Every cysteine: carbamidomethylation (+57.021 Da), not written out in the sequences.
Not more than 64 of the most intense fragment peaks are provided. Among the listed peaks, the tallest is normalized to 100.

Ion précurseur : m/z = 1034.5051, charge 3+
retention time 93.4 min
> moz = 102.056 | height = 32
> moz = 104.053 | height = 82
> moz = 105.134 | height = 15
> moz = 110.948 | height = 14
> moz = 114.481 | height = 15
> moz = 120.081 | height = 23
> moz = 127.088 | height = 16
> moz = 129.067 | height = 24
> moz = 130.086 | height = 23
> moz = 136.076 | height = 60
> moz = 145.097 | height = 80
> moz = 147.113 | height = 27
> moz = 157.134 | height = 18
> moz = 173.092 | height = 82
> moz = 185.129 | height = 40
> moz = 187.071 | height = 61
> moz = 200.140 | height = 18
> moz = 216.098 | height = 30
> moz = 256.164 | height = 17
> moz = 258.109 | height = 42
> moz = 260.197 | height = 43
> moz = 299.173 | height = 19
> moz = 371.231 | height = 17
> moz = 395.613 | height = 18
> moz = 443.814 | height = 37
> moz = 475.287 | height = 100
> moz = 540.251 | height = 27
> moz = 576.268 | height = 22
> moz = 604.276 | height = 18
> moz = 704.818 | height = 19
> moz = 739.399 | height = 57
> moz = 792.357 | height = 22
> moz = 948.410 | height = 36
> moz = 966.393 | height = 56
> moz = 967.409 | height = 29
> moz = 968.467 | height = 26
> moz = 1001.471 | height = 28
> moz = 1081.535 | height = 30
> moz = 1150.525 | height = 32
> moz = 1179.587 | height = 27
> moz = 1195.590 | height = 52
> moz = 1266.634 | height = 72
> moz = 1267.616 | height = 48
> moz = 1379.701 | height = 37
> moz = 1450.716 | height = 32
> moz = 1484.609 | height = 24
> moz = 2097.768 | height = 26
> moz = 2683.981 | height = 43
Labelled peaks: E immonium = 102.056; M immonium = 104.053; int AG = 129.067; y1-NH3+ = 130.086; Y immonium = 136.076; a2+ = 145.097; y1+ = 147.113; int AL-CO = 157.134; b2+ = 173.092; int AL = 185.129; int GE = 187.071; int SQ = 216.098; int ALA = 256.164; int AGE = 258.109; y2+ = 260.197; int LAN = 299.173; y3-NH3+ = 371.231; y4+ = 475.287; y6+ = 739.399; y8+ = 968.467; b11+ = 1150.525; y10+ = 1195.590; y11+ = 1266.634
Candidates, best first: {"TALDSEDYALAGEAMLALANLNDTYSQIK": 0.90}
Mass error: +0.8 ppm

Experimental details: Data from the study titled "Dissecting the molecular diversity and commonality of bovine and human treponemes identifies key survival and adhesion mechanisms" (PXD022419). The sample: material: cell pellet. The protease used was trypsin. Instrument used: Q Exactive.